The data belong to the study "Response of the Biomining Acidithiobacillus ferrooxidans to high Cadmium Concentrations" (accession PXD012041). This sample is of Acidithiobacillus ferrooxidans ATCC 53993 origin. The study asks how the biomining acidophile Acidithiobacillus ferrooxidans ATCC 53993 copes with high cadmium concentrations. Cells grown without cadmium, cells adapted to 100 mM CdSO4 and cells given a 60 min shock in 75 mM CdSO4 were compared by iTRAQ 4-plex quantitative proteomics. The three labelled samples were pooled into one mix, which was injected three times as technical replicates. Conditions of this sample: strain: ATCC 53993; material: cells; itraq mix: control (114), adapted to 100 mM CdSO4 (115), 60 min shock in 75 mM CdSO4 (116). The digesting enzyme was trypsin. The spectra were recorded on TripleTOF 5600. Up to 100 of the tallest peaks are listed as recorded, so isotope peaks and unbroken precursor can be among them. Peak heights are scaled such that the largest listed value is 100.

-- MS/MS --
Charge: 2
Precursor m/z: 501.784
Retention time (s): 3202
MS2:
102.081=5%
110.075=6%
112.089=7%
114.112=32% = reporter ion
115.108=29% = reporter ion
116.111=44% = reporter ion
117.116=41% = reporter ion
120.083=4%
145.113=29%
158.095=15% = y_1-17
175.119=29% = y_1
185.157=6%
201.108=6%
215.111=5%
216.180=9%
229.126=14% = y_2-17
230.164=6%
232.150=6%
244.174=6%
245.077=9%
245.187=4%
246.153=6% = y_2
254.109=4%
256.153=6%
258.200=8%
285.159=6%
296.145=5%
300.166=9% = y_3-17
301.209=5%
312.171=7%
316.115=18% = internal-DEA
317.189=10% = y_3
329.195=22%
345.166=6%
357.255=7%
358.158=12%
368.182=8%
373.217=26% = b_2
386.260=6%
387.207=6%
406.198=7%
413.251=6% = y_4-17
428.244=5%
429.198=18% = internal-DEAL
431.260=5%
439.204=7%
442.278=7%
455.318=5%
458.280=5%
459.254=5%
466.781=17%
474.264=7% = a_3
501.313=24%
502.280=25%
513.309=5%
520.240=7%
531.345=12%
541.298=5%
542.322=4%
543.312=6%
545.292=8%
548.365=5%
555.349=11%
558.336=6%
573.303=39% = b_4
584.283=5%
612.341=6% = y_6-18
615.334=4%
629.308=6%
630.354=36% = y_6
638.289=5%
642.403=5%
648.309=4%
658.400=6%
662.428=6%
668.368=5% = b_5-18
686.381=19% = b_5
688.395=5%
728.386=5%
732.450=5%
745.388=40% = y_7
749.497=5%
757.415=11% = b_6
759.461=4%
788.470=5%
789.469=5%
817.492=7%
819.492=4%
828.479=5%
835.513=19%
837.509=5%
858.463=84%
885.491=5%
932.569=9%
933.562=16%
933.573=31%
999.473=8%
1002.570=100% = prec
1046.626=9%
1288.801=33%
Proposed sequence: [+144.1021]-LDEALAAR
Confidence: 0.99
Bonds covered: 6 of 7; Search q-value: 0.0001; Protein match: glycine dehydrogenase (aminomethyl-transferring) (DN052_02095, A0A2W1K911); Observed mass: 1001.553 Da; Order taken from the database: E3-A4